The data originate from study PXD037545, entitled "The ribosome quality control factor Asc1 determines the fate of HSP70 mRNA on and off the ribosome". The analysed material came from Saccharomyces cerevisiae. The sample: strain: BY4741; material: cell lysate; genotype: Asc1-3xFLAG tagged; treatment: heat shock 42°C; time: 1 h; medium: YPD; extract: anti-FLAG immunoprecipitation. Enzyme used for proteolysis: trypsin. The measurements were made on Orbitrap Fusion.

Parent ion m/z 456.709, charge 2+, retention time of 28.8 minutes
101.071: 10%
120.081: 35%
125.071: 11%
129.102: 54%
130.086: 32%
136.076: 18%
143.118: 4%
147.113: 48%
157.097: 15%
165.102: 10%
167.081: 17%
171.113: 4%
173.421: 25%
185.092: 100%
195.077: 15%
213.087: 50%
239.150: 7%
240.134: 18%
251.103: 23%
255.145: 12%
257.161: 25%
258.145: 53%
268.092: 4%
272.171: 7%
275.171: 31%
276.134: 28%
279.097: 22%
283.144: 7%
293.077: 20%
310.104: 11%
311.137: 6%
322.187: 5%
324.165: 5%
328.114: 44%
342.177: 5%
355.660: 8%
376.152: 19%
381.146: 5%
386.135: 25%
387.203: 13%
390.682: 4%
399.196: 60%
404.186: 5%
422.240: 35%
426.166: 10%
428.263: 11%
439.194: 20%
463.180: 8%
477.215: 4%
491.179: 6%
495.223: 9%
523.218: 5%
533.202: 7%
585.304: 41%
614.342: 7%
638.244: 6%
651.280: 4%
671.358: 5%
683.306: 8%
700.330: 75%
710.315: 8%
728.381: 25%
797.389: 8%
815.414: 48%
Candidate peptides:
#1 DPDYFQK: 0.99
Mods: none
Chemical formula: C42H57N9O14
Intensity explained: 71%
Protein match: Hydroxymethylpyrimidine/phosphomethylpyrimidine kinase THI20 (THI20, Q08224)
Location: 429-435
Precursor neutral mass: 911.403 Da
Annotated peaks: 147.113: y1+, 275.171: y2+, 422.240: y3+, 585.304: y4+, 700.330: y5+, 797.389: y6+, 399.196: y6++, 213.087: b2+, 328.114: b3+, 491.179: b4+, 638.244: b5+, 129.102: y1-H2O+, 130.086: y1-NH3+, 257.161: y2-H2O+, 258.145: y2-NH3+, 683.306: y5-NH3+, 390.682: y6-NH3++, 195.077: b2-H2O+, 310.104: b3-H2O+, 185.092: a2+, 463.180: a4+, 251.103: internal DY-CO, 276.134: internal FQ, 279.097: internal DY, 283.144: internal YF-CO, 311.137: internal YF, 376.152: internal PDY, 426.166: internal DYF, 523.218: internal PDYF, 651.280: internal PDYFQ, 101.071: Imm-Q, 120.081: Imm-F, 136.076: Imm-Y